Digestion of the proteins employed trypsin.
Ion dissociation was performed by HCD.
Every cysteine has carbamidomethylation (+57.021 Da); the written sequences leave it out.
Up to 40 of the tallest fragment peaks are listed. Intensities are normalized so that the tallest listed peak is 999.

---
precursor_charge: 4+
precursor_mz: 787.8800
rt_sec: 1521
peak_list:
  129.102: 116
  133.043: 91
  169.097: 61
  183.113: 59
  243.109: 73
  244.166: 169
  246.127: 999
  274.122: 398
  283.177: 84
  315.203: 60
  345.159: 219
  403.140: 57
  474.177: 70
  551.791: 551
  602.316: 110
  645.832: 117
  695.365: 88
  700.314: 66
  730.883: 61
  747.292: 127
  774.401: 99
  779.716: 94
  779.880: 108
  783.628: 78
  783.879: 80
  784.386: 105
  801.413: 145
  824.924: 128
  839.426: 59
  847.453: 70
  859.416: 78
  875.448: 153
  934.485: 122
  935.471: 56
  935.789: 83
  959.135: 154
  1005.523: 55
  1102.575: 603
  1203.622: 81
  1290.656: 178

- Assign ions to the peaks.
  y2: 244.166
y3: 315.203
y8: 847.453
y9: 934.485
y10: 1005.523
y11: 1102.575
y11++: 551.791
y12: 1203.622
y12++: 602.316
y13: 1290.656
y13++: 645.832
y14++: 695.365
y15++: 730.883
y16++: 774.401
y17++: 824.924
y18++: 875.448
y24+++: 801.413
y25+++: 839.426
y28+++: 959.135
b2: 274.122
b3: 345.159
b6: 747.292
b12++: 700.314
y1-H2O: 129.102
a1: 133.043
a2: 246.127
precursor-NH3++++: 783.628
int. PA: 169.097
int. QN: 243.109
int. PGK: 283.177
int. CQN: 403.140
int. ACQN: 474.177
precursor-NH3++++ iso1: 783.879

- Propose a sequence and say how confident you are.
  CIACQNPGKQNQTTSAVSTPASSETSKAPK (99%)